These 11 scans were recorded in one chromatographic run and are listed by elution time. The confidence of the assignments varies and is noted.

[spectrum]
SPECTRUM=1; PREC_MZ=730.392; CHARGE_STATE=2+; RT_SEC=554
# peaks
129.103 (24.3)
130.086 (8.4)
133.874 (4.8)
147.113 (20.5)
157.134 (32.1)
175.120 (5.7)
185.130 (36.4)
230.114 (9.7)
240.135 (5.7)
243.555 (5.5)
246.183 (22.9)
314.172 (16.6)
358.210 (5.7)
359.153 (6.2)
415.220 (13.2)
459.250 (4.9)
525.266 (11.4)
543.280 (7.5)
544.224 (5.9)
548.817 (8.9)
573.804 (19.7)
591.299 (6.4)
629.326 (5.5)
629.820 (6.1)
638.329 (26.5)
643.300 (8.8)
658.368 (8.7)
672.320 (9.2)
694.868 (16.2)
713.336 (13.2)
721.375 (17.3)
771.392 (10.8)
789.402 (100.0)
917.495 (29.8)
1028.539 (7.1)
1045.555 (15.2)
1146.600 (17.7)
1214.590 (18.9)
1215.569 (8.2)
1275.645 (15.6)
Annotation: 789.40 y7, 185.13 b2, 157.13 a2, 917.50 y8, 638.33 y11++, 129.10 y1-H2O, 246.18 y2, 147.11 y1, 573.80 y10++, 1214.59 b11, 1146.60 y10, 721.38 parent-H2O++, 314.17 b3, 694.87 y12++, 1275.65 y11, 1045.56 y9, 415.22 b4, 525.27 b5-H2O, 771.39 y7-H2O, 230.11 int(TQ), 130.09 y1-NH3, 543.28 b5, 1028.54 y9-NH3, 591.30 y5, 629.82 y11-NH3++, 544.22 int(PTSEE), 358.21 int(TQK), 629.33 y11-H2O++, 459.25 y8++
Leading candidate: ALETQKPTSEEVK (high, 99%)
Monoisotopic mass: 1458.7566 Da

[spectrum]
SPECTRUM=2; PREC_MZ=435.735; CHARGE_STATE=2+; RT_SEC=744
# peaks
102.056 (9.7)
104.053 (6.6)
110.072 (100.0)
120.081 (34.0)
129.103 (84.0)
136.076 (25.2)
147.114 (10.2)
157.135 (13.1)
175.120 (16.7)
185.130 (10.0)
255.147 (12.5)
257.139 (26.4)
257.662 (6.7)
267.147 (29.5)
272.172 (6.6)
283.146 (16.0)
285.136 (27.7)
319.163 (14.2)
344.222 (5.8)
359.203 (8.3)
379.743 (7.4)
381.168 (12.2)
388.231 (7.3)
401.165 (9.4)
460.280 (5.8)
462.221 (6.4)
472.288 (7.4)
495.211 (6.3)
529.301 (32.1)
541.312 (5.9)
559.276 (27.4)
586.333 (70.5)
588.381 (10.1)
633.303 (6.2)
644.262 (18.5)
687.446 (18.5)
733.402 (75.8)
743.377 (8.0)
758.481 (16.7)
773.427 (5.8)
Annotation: 110.07 imm H, 733.40 y6, 586.33 y5, 120.08 imm F, 285.14 b2, 257.14 a2, 175.12 y1, 255.15 y2-NH3, 381.17 b3-H2O, 359.20 y3, 472.29 y4, 272.17 y2
Leading candidate: HFNISPR (high, 99%)
Monoisotopic mass: 869.4508 Da

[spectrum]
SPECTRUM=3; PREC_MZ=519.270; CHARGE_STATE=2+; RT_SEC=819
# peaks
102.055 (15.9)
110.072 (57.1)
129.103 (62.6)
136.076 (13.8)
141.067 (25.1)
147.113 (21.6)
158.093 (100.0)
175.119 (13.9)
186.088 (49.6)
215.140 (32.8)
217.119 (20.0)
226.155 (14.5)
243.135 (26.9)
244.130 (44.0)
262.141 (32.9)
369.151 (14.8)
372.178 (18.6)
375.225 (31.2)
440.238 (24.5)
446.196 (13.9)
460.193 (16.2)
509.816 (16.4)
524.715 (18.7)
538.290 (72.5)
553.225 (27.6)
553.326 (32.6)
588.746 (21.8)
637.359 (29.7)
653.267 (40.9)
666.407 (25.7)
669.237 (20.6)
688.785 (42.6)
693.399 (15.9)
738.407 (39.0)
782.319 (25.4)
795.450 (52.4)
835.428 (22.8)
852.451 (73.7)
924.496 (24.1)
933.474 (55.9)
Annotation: 158.09 a2, 852.45 y7, 538.29 y4, 129.10 y1-H2O, 186.09 b2, 244.13 y2-H2O, 738.41 y6, 262.14 y2, 375.23 y3, 637.36 y5, 835.43 y7-NH3, 147.11 y1, 136.08 imm Y
Leading candidate: NANTVYLDK (high, 99%)
Monoisotopic mass: 1036.5189 Da

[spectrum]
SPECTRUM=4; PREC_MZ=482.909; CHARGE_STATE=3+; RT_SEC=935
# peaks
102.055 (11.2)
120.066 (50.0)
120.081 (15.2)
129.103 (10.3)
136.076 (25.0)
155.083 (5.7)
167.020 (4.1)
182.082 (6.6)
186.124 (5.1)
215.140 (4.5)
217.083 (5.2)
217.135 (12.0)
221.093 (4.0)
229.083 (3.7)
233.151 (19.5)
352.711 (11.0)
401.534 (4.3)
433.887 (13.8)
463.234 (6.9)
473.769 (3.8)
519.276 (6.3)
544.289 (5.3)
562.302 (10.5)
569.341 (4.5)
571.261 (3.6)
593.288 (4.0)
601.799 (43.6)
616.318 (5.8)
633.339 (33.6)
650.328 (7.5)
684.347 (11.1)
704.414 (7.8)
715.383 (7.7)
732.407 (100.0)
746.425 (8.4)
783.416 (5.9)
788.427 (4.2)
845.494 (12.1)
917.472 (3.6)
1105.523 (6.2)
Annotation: 601.80 y10++, 120.08 imm F, 433.89 y11+++, 217.14 a2, 102.06 imm E, 129.10 y1-H2O, 650.33 y11++, 1105.52 y9, 401.53 y10+++, 788.43 y6, 593.29 y10-NH3++, 917.47 y7
Leading candidate: FPPGMEEQVREK (fairly high, 90%)
Monoisotopic mass: 1445.6973 Da

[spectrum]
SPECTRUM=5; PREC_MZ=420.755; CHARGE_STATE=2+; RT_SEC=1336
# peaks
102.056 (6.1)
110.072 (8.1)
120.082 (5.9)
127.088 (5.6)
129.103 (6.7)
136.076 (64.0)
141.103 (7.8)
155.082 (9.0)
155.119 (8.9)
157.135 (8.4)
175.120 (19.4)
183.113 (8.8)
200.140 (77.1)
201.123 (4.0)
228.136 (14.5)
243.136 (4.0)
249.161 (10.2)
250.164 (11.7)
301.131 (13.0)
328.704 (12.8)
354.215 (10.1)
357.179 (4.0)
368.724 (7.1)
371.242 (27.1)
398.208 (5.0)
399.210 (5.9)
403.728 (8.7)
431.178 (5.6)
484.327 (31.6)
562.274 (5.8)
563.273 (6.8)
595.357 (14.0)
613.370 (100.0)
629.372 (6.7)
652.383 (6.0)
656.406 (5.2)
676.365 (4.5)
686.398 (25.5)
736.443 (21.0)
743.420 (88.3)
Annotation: 613.37 y5, 200.14 a2, 484.33 y4, 371.24 y3, 175.12 y1, 228.14 b2, 595.36 y5-H2O, 354.22 y3-NH3, 102.06 imm E, 243.14 int(IE), 357.18 b3
Leading candidate: NIELPVR (medium, 70%)

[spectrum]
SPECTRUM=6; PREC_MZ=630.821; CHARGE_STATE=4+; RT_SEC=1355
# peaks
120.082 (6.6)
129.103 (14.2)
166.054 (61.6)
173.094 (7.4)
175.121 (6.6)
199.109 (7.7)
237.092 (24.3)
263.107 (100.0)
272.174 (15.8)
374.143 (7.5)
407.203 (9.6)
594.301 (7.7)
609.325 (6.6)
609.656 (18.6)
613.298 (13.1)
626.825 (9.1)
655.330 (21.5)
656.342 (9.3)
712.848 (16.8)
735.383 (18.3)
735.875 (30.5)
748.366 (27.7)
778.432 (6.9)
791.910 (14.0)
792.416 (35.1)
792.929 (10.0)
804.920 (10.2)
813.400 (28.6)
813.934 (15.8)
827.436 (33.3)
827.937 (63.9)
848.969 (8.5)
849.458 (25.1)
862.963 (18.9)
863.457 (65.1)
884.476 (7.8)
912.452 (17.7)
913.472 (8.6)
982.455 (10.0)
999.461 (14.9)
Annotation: 813.40 b8, 748.37 y15++, 655.33 y13++, 912.45 b9, 712.85 y14++, 804.92 y16++, 407.20 b8++, 626.83 y12++, 175.12 y1
Leading candidate: GDRVEAGQVIADGPSTDHGELALGR (fairly high, 90%)
Monoisotopic mass: 2519.2364 Da

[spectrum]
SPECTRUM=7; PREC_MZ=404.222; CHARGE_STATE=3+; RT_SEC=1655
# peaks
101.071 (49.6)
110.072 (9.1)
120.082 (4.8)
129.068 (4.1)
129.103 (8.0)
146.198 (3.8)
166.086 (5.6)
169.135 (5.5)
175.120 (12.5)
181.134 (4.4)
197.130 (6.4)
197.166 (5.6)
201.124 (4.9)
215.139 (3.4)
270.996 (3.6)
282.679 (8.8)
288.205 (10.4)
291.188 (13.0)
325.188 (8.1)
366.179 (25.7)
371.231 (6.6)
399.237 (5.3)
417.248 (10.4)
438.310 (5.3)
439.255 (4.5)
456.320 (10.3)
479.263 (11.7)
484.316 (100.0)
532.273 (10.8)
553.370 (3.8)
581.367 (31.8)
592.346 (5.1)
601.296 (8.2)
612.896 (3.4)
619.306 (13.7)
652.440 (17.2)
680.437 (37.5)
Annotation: 366.18 b3, 619.31 y5, 175.12 y1, 479.26 b4, 532.27 y4, 288.21 y2, 417.25 y3, 110.07 imm H, 601.30 y5-H2O, 399.24 y3-H2O, 592.35 b5, 201.12 a2
Leading candidate: DLHIISDELR (high, 99%)
Monoisotopic mass: 1209.6354 Da

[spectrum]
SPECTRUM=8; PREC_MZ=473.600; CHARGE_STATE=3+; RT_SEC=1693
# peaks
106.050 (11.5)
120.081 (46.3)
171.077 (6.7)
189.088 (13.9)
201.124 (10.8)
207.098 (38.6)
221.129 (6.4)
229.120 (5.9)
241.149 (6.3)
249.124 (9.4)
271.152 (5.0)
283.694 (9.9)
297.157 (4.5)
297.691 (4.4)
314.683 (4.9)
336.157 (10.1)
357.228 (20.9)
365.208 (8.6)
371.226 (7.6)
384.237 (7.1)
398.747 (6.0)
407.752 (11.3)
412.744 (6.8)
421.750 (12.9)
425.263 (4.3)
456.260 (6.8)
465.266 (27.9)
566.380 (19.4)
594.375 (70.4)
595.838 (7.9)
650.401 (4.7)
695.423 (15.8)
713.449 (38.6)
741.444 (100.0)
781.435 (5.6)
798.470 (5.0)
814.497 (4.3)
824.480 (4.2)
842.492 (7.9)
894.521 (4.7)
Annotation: 201.12 a2, 365.21 y9+++, 595.84 y10++, 229.12 b2, 781.44 y6, 894.52 y7, 425.26 y3
Leading candidate: VEPAQLDQLLHR (fairly high, 90%)
Monoisotopic mass: 1417.7678 Da

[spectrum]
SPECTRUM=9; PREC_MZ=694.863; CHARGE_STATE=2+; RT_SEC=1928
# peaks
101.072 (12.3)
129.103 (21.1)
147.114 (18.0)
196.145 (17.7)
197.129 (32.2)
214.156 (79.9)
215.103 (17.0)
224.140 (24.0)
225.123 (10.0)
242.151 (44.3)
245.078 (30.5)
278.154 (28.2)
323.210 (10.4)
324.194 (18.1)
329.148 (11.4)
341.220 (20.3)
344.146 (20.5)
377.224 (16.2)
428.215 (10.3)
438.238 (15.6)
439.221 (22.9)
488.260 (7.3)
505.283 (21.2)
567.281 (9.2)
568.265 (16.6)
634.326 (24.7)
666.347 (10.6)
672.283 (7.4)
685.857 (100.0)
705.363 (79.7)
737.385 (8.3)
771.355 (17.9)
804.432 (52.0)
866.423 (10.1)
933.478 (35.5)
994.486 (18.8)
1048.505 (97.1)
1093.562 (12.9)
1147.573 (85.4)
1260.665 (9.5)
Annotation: 685.86 parent-H2O++, 1048.51 y9, 1147.57 y10, 214.16 a2, 705.36 y6, 804.43 y7, 242.15 b2, 933.48 y8, 245.08 int(DE), 278.15 y2, 634.33 y5, 224.14 b2-H2O, 439.22 b4-NH3, 505.28 y4, 129.10 y1-H2O, 344.15 int(VDE), 341.22 b3, 994.49 b9-H2O, 324.19 b3-NH3, 147.11 y1, 215.10 int(VD), 568.27 b5-NH3, 377.22 y3, 438.24 b4-H2O, 1093.56 b10-H2O, 101.07 a1, 329.15 int(AEQ), 666.35 b6-H2O, 323.21 b3-H2O, 428.22 int(VAEQ), 866.42 b8-H2O, 225.12 b2-NH3, 1260.67 y11, 567.28 b5-H2O, 737.39 b7-H2O, 488.26 y4-NH3
Leading candidate: QLVDEVAEQVMK (high, 99%)
Monoisotopic mass: 1387.7017 Da

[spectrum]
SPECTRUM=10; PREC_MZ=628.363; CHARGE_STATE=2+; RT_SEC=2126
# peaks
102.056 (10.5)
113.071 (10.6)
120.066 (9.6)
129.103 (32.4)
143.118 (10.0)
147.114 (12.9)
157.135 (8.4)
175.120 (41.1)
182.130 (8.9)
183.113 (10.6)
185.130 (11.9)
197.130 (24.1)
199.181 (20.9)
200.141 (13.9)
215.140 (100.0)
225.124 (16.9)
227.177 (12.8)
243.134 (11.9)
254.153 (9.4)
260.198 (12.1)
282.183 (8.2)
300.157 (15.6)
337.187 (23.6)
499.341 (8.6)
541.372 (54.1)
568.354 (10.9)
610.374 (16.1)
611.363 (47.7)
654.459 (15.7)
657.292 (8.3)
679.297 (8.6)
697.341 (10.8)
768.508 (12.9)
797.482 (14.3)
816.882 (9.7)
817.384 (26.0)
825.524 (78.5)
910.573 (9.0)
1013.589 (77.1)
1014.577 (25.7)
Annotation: 215.14 a2, 825.52 y8, 1013.59 y10, 541.37 y5, 129.10 y1-H2O, 199.18 int(LI-CO), 225.12 b2-H2O, 654.46 y6, 300.16 b3, 147.11 y1, 768.51 y7, 227.18 int(LI), 260.20 y2, 185.13 int(AL), 243.13 b2, 697.34 b7-H2O, 102.06 a1, 157.14 int(AL-CO), 282.18 int(LPA)
Leading candidate: EIGMGNLPALIK (high, 99%)
Monoisotopic mass: 1254.7006 Da

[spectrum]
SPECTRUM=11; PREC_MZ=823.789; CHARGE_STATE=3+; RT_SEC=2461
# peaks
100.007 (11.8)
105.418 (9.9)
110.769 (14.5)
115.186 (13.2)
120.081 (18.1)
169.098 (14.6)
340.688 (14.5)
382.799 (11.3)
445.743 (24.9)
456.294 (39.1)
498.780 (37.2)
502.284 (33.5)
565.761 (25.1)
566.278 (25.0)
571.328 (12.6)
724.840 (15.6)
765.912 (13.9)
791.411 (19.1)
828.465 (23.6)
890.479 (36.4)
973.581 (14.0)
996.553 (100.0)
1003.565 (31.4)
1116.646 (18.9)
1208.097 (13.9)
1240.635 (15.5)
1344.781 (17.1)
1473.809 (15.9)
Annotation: 996.55 y10, 456.29 y4, 498.78 y10++, 890.48 b8, 502.28 b9++, 1003.57 b9, 445.74 b8++, 828.47 y8, 791.41 b7, 1116.65 b10, 1473.81 b13, 1240.64 y12, 169.10 int(PA), 571.33 y5
Leading candidate: SLIHDPQVLLLDEPASGLDPLAR (fairly high, 90%)
Monoisotopic mass: 2468.3275 Da

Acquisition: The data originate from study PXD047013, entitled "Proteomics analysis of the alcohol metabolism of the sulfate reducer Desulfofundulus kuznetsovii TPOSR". The specimen is from Desulfofundulus sp. TPOSR. Recorded for this sample: strain: TPOSR (DSM 110707); genome: GCF_011393055.1; material: cells; time: mid-exponential phase. Digestion was done with trypsin. The peptide ions were fragmented by HCD; the mass spectrometer was Orbitrap Exploris 480.